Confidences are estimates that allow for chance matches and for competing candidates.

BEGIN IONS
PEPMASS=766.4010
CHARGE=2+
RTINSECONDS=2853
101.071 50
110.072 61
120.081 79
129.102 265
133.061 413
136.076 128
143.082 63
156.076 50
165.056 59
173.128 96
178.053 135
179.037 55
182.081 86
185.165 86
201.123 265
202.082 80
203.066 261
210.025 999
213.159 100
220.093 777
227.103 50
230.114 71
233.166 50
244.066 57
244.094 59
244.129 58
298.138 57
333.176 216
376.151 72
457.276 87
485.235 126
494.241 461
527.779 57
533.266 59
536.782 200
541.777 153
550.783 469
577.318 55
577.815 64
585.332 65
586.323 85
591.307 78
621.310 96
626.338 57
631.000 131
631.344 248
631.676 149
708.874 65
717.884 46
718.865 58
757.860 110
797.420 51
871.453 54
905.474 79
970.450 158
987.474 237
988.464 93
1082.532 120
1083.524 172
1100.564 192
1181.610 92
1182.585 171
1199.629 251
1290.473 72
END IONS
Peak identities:
y1: 133.061
y2: 220.093
y3: 333.176
b2: 230.114
b4: 457.276
b5: 585.332
b9: 987.474
b9++: 494.241
b10: 1100.564
b10++: 550.783
b11: 1199.629
y2-H2O: 202.082
y2-NH3: 203.066
b7-H2O: 797.420
b9-NH3: 970.450
b9-H2O++: 485.235
b10-NH3: 1083.524
b10-H2O++: 541.777
b11-H2O: 1181.610
b11-H2O++: 591.307
a1: 101.071
IS-CO internal: 173.128
IV-CO internal: 185.165
IS internal: 201.123
IV internal: 213.159
Top hit: QTKVQETGDIVISN (99%)
Mods: none
Intensity explained: 53%
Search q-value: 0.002
Protein's organism: Homo sapiens
Specificity: one end was not made by the enzyme
Order taken from the database: Q1-T2, K3-V4, E6-D9

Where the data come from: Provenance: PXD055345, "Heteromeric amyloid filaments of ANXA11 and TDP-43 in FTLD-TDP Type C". Sample organism: Homo sapiens. Recorded for this sample: material: prefrontal cortex, sarkosyl-insoluble filament extract; clinical group: FTLD-TDP type C; extract: sarkosyl-insoluble, chymotrypsin digest; fraction: 1. For digestion, chymotrypsin was used. Spectra were recorded on Q Exactive Plus using HCD fragmentation.